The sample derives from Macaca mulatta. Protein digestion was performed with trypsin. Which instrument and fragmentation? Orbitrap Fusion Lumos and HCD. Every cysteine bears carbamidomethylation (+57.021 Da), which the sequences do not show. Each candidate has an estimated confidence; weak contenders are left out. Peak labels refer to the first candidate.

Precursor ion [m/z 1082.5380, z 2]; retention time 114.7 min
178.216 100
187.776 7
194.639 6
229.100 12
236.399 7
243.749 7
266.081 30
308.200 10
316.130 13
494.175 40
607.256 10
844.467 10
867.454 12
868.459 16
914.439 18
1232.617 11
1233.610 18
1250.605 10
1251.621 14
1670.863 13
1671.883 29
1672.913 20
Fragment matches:
y2: 266.081
internal PMS: 316.130
y4: 494.175
y5: 607.256
b8: 867.454
y8: 914.439
b12-H2O: 1232.617
b12-NH3: 1233.610
b12: 1250.605
Rank 1: DHLHGPPLPQGTPPLLPMSC (90%)
Mods: only the fixed ones; Molecular formula: C96H150N26O27S2; Monoisotopic mass: 2163.0605 Da; Share of listed intensity explained: 39%; Cleavages seen: 5 of 19; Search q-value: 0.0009